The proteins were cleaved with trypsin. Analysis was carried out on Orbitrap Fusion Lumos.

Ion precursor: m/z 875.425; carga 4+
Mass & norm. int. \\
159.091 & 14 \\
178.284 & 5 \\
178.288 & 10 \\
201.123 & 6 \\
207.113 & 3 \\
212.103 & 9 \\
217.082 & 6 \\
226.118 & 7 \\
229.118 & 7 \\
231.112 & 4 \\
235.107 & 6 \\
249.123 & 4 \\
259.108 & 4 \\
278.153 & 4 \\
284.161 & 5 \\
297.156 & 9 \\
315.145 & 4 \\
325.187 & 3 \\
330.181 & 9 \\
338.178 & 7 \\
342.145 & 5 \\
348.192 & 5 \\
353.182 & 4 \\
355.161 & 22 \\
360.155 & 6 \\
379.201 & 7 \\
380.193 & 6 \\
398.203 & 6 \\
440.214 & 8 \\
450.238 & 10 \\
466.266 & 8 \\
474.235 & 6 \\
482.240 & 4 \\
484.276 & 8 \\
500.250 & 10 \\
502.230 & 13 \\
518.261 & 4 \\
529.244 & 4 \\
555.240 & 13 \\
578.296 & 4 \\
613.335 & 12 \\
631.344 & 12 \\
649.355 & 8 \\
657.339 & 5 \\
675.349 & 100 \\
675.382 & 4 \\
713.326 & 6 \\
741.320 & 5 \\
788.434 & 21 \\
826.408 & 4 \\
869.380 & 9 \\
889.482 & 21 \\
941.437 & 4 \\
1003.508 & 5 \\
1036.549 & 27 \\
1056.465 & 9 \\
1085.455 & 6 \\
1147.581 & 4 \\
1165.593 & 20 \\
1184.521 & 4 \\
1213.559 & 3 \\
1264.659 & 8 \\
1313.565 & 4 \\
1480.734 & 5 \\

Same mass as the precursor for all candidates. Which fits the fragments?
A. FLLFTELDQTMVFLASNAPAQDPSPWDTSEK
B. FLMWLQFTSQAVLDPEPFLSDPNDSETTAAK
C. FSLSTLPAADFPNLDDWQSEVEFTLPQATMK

Option C, FSLSTLPAADFPNLDDWQSEVEFTLPQATMK.

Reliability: 0.99
Peaks accounted for:
| m/z | ion |
|---|---|
| 278.153 | y2 +MK |
| 379.201 | y3 +T |
| 450.238 | y4 +A |
| 578.296 | y5 +Q |
| 675.349 | y6 +P |
| 338.178 | y6++ |
| 788.434 | y7 +L |
| 889.482 | y8 +T |
| 1036.549 | y9 +F |
| 1165.593 | y10 +E |
| 1264.659 | y11 +V |
| 1480.734 | y13 +SE |
| 235.107 | b2 +FS |
| 348.192 | b3 +L |
| 649.355 | b6 +STL |
| 1003.508 | b10 |
| 657.339 | y6-H2O |
| 1147.581 | y10-H2O |
| 330.181 | b3-H2O |
| 518.261 | b5-H2O |
| 631.344 | b6-H2O |
| 207.113 | a2 |
| 201.123 | internal SL |
| 212.103 | internal PN |
| 217.082 | internal SE |
| 226.118 | internal PQ |
| 229.118 | internal LD |
| 231.112 | internal FT-H2O |
| 249.123 | internal FT |
| 297.156 | internal PQA |
| 315.145 | internal WQ |
| 325.187 | internal PNL |
| 355.161 | internal PAAD |
| 360.155 | internal DFP |
| 398.203 | internal PQAT |
| 440.214 | internal PNLD |
| 502.230 | internal PAADF |
| 529.244 | internal PQATM |
| 555.240 | internal PNLDD |
| 741.320 | internal PNLDDW |
| 159.091 | imm(W) |